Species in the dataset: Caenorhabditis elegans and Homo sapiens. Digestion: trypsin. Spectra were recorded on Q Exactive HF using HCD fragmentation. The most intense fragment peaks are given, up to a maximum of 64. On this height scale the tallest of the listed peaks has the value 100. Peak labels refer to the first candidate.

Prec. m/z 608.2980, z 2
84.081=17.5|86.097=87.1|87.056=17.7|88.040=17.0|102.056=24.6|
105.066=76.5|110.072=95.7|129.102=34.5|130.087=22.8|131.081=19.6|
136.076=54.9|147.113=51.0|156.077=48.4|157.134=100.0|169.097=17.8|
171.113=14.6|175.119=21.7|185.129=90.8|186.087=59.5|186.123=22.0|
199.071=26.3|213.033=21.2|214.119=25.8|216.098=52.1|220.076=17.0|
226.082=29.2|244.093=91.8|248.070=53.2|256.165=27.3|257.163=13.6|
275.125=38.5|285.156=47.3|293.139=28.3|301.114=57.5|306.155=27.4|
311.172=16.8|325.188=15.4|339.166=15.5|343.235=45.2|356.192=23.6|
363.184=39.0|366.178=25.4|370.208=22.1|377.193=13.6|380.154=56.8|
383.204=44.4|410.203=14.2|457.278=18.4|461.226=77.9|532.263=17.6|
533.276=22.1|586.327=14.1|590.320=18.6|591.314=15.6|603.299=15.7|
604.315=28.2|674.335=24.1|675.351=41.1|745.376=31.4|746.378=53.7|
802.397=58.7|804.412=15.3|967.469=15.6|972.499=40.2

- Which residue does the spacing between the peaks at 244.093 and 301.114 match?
  Measured gap 57.021 versus residue mass 57.021: a match to glycine (G).

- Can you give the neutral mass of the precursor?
  Multiplying (m/z − 1.00728) by 2 gives a neutral mass of 1214.581 Da.

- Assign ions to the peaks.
    84.081 K-NH3 immonium
  86.097 L/I immonium
  87.056 a1+
  102.056 E immonium
  129.102 y1-H2O+
  130.087 y1-NH3+
  147.113 y1+
  216.098 a2+
  226.082 b2-H2O+
  244.093 b2+
  301.114 b3+
  311.172 int NPV
  343.235 y3+
  457.278 y4+
  586.327 y5+
  802.397 y7+
  972.499 y9+

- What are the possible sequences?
  NEGISEENPVK
Confidence: 99%
Looks chimeric with: AIANVAAAAPAHH (2+, m/z 607.33): y1+ 156.077, b2+ 185.129, b3+ 256.165, b4+ 370.208, y4+ 461.226, y5+ 532.263, y6+ 603.299, y7+ 674.335, y8+ 745.376